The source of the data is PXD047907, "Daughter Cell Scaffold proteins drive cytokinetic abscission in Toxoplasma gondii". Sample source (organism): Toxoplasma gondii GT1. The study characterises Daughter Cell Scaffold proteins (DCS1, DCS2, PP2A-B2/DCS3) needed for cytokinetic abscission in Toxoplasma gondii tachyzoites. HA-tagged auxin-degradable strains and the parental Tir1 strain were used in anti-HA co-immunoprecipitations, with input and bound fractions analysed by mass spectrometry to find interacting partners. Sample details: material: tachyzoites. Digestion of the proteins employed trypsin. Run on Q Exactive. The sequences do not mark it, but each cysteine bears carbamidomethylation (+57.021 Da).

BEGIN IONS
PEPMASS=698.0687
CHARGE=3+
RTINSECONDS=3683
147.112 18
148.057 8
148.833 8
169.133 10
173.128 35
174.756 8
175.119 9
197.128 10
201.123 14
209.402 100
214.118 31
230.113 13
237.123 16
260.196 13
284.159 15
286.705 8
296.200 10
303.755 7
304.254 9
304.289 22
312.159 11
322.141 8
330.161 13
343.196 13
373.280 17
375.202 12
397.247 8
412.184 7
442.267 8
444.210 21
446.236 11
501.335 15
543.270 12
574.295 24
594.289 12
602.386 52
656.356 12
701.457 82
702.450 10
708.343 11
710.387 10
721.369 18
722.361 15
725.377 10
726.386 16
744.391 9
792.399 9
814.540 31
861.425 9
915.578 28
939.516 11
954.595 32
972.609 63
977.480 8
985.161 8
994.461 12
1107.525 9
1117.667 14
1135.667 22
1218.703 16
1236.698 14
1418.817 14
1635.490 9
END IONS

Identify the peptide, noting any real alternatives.
VNSELLSLTYGTLVTQLLK [99%]

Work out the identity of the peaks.
147.11 [y1] | 173.13 [internal LS-CO] | 201.12 [internal LS] | 214.12 [b2] | 230.11 [internal TQ] | 260.20 [y2] | 322.14 [internal TYG] | 343.20 [internal TQL] | 373.28 [y3] | 412.18 [b4-H2O] | 442.27 [internal LVTQ] | 444.21 [internal NSEL] | 501.34 [y4] | 543.27 [b5] | 602.39 [y5] | 656.36 [b6] | 701.46 [y6] | 725.38 [b7-H2O] | 814.54 [y7] | 915.58 [y8] | 939.52 [b9-H2O] | 954.60 [y9-H2O] | 972.61 [y9] | 1117.67 [y10-H2O] | 1135.67 [y10] | 1218.70 [y11-H2O] | 1236.70 [y11] | 1418.82 [y13-H2O]

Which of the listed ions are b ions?
b2, b5 and b6.